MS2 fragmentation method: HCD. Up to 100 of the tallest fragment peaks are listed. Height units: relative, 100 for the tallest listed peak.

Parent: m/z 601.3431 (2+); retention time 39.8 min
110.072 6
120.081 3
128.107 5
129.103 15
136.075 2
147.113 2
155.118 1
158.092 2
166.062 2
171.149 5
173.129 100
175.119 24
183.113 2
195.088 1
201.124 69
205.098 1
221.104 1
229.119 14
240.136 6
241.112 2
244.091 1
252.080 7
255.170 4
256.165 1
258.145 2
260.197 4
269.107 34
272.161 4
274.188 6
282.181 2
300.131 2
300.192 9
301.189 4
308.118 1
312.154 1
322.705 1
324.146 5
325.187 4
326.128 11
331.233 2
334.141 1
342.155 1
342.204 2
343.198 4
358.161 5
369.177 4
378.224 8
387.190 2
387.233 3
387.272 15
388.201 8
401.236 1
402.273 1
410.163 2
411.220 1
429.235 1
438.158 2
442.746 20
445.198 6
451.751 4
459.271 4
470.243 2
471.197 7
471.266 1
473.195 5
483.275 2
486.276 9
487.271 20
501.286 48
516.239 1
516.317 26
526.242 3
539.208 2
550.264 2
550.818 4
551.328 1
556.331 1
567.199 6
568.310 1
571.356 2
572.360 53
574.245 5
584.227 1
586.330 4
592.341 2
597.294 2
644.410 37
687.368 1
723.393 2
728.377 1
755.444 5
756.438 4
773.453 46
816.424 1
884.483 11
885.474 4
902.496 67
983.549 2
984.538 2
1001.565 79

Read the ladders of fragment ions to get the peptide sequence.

Taking the precursor at m/z 601.3431 with its charge of 2+, we get a neutral mass of 1200.672 Da.

y series from the C-terminal end, starting value H2O + H+ (19.018):
y1 175.119: +156.101 = R
y2 274.188: +99.069 = V
y3 387.272: +113.084 = L/I
y4 516.317: +129.045 = E
y5 644.410: +128.093 = K
y6 773.453: +129.043 = E
y7 902.496: +129.043 = E
y8 1001.565: +99.069 = V
End of the y ladder to MH+: 200.11 = possibly L/I + S, or T + V (order not shown)

Reading the b ions from the N-terminus, with a proton (1.007) as the start:
b2 201.124: +200.117 = possibly L/I + S, or T + V (order not shown)
b3 300.192: +99.068 = V
b4 429.235: +129.043 = E

These steps get as far as [200.117 Da]VEEKELVR, leaving the gaps open. Read L as L or I.

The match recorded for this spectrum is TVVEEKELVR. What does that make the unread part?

The gap of 200.117 is TV, calculated 200.116.
Peptide mass: 1200.671 Da (calculated).

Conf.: 99%
Assigned peaks: y1 (175.119), y2 (274.188), y3 (387.272), y4 (516.317), y5 (644.410), y5^2+ (322.705), y6 (773.453), y6^2+ (387.233), y7 (902.496), y7^2+ (451.751), y8 (1001.565), y8^2+ (501.286), y9^2+ (550.818), b2 (201.124), b3 (300.192), b4 (429.235), y1-17 (158.092), y6-18 (755.444), y6-18^2+ (378.224), y7-18 (884.483), y7-17 (885.474), y7-18^2+ (442.746), y8-18 (983.549), y8-17 (984.538), b2-18 (183.113), b3-18 (282.181), b4-18 (411.220), a2 (173.129), parent-18^2+ (592.341), VE internal (229.119), EK-18 internal (240.136), EK internal (258.145), ELV internal (342.204), VEE internal (358.161), EEK-18 internal (369.177), EEK internal (387.190)